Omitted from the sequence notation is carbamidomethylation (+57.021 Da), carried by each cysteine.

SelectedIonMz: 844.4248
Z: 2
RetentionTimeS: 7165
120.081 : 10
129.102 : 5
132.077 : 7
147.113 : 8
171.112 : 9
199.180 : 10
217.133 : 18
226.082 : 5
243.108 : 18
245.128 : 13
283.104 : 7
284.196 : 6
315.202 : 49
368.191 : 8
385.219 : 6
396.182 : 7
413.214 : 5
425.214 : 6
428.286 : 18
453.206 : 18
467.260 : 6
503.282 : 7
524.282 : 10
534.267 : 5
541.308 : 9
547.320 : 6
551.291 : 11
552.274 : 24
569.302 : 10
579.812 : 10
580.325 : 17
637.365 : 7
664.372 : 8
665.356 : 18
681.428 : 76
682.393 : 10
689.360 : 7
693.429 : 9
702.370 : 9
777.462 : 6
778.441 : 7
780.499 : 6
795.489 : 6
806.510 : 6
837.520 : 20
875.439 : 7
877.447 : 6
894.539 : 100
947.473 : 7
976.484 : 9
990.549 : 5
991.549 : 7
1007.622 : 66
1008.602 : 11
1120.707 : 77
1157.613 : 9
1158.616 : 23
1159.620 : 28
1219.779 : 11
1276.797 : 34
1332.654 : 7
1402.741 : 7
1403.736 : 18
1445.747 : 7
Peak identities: 453.206 = b4-18, 243.108 = b2, 976.484 = y8, 147.113 = y1, 1445.747 = y12, 1332.654 = y11, 689.360 = y6, 875.439 = y7, 503.282 = y5, 129.102 = y1-18, 226.082 = b2-17
Interpretation: NQLDQLTWWGN[Deamidated]ALK
Confidence in the match: highly likely
Error: -0.9 ppm; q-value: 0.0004; Measured neutral mass: 1686.835 Da

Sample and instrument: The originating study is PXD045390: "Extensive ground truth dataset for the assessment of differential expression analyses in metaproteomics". Protease for the digest: trypsin. Fragmentation: HCD; instrument: Orbitrap Exploris 480.